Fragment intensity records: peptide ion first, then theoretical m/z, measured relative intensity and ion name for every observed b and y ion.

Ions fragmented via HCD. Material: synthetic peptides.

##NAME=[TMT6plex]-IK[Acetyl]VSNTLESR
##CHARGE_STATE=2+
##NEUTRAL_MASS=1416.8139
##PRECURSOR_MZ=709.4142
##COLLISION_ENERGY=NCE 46
# mass/charge|rel. int. (%)|annotation
175.119|79|y1
262.151|95|y2
343.254|62|b1
391.194|7|y3
504.278|12|y4
513.360|100|b2
605.325|8|y5
612.428|40|b3
699.460|18|b4
719.368|6|y6
806.400|9|y7
813.503|21|b5
905.469|6|y8
914.551|5|b6
1075.574|7|y9

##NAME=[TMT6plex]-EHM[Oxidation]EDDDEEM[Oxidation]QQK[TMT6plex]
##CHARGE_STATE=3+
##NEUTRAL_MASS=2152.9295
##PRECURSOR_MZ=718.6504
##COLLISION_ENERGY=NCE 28
# mass/charge|rel. int. (%)|annotation
248.639|4|b2(2+)
316.700|6|y3(2+)
322.157|10|b3(2+)
359.213|10|b1
376.276|100|y1
386.678|11|b4(2+)
390.218|21|y4(2+)
444.192|16|b5(2+)
454.739|1|y5(2+)
496.272|28|b2
501.705|21|b6(2+)
504.334|92|y2
559.219|81|b7(2+)
623.740|60|b8(2+)
632.393|71|y3
643.307|9|b3
688.261|67|b9(2+)
761.779|31|b10(2+)
772.350|6|b4
779.428|24|y4
825.808|10|b11(2+)
887.377|9|b5
889.838|4|b12(2+)
908.471|9|y5
1002.404|13|b6
1037.513|3|y6
1117.431|26|b7
1152.540|3|y7
1246.473|23|b8
1267.567|2|y8
1375.516|24|b9
1522.551|5|b10

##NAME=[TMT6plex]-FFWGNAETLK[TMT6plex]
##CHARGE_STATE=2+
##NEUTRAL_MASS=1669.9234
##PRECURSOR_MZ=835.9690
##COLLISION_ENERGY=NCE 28
# mass/charge|rel. int. (%)|annotation
376.276|72|y1
377.239|97|b1
489.360|24|y2
524.307|100|b2
590.407|58|y3
710.386|67|b3
719.450|30|y4
767.408|17|b4
790.487|30|y5
881.451|31|b5
904.530|18|y6
952.488|19|b6
961.552|78|y7
1081.530|36|b7
1147.631|62|y8
1182.578|23|b8
1294.699|61|y9
1295.662|49|b9

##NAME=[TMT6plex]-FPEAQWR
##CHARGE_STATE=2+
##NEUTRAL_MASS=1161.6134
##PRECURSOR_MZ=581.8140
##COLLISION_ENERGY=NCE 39
# mass/charge|rel. int. (%)|annotation
175.119|49|y1
361.198|10|y2
377.239|76|b1
393.698|2|y6(2+)
474.291|3|b2
489.257|5|y3
560.294|47|y4
603.334|44|b3
674.371|33|b4
689.337|7|y5
786.389|100|y6
802.430|38|b5

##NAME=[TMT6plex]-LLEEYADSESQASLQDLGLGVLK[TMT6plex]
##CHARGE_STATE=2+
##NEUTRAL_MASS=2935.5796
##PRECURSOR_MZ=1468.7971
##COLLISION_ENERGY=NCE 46
# mass/charge|rel. int. (%)|annotation
343.254|100|b1
376.276|50|y1
456.338|50|b2
489.360|30|y2
585.381|66|b3
588.428|5|y3
645.450|15|y4
686.424|22|y11(2+)
714.424|54|b4
758.534|3|y5
815.555|7|y6
877.487|19|b5
928.639|3|y7
948.524|9|b6
1063.551|19|b7
1150.583|3|b8
1279.625|3|b9

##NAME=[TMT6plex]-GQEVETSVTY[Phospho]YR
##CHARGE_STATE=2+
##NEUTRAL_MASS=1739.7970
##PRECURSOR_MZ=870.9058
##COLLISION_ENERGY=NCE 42
# mass/charge|rel. int. (%)|annotation
175.119|81|y1
287.192|39|b1
338.182|18|y2
415.250|42|b2
544.293|100|b3
581.212|13|y3
643.361|44|b4
682.260|18|y4
772.404|51|b5
781.328|9|y5
868.360|18|y6
873.452|23|b6
960.484|25|b7
969.408|21|y7
1059.552|9|b8
1098.450|5|y8
1160.600|6|b9
1197.519|10|y9
1326.561|3|y10
1566.693|6|b11

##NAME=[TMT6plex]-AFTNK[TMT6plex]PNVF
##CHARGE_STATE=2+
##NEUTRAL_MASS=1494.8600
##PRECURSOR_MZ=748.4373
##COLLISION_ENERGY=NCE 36
# mass/charge|rel. int. (%)|annotation
166.086|9|y1
301.207|72|b1
448.276|41|b2
476.250|22|y4
510.816|83|b5(2+)
549.323|30|b3
559.342|12|b6(2+)
616.364|100|b7(2+)
663.366|58|b4
665.898|57|b8(2+)
833.508|34|y5
947.551|23|y6
1020.624|15|b5
1048.599|26|y7
1195.667|29|y8

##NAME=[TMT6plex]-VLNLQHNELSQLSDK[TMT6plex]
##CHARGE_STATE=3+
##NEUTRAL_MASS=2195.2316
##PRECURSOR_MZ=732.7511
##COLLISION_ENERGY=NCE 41
# mass/charge|rel. int. (%)|annotation
329.239|32|b1
376.276|65|y1
442.323|27|b2
467.787|22|b6(2+)
491.303|16|y2
524.809|32|b7(2+)
556.366|100|b3
578.335|45|y3
589.330|24|b8(2+)
645.872|3|b9(2+)
669.450|51|b4
689.388|2|b10(2+)
691.419|22|y4
797.508|75|b5
819.477|6|y5
853.475|1|b13(2+)
906.509|18|y6
934.567|4|b6
1019.593|5|y7
1148.636|2|y8
1262.679|2|y9

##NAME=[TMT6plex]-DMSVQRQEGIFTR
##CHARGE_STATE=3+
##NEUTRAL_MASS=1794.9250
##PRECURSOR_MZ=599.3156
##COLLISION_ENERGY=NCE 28
# mass/charge|rel. int. (%)|annotation
175.119|67|y1
345.197|44|b1
423.235|22|y3
473.753|56|b6(2+)
563.270|44|b3
593.341|100|y5
602.303|67|b8(2+)
630.814|44|b9(2+)
662.338|44|b4
687.356|67|b10(2+)
722.383|22|y6
726.375|56|y12(2+)
760.890|56|b11(2+)
790.397|11|b5
811.414|44|b12(2+)
850.442|22|y7